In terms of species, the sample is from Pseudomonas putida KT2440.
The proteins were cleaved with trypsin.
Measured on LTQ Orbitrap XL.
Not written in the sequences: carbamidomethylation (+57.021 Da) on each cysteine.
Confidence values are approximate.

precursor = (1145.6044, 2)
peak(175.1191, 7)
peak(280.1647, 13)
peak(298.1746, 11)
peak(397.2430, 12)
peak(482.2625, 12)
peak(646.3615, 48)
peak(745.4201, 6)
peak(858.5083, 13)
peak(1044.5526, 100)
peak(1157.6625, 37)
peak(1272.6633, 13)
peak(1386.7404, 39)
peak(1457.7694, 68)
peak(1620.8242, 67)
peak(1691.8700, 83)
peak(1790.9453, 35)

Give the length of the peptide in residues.
It has 22 residues.

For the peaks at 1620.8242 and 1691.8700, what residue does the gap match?
The separation is 71.0458, consistent with alanine (A) at residue mass 71.0371.

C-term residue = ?
That is arginine (R).

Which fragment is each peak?
175.1191,y1 +R
646.3615,y6
745.4201,y7 +V
858.5083,y8 +L
1157.6625,y11 +GEI
1386.7404,y13 +ND
1457.7694,y14 +A
1620.8242,y15 +Y
1691.8700,y16 +A
1790.9453,y17 +V
1044.5526,y20^2+ +PSI
482.2625,b5-H2O
280.1647,internal-PSI-H2O
298.1746,internal-PSI
397.2430,internal-PSIV

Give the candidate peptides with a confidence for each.
TTPSIVAYANDGEILVGQSAKR
Conf.: firm
Runners-up: none in contention

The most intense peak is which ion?
The peak at m/z 1044.5526 belongs to y20^2+, i.e. the last 20 residues (PSIVAYANDGEILVGQSAKR), charge 2+.

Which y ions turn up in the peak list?
y1, y6, y7, y8, y11, y13, y14, y15, y16, y17 and y20.

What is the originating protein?
Chaperone protein DnaK (dnaK, Q88DU2), residues 35 to 56.

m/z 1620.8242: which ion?
The identity of the m/z 1620.8242 peak is y15: the last 15 residues (YANDGEILVGQSAKR), charge 1+.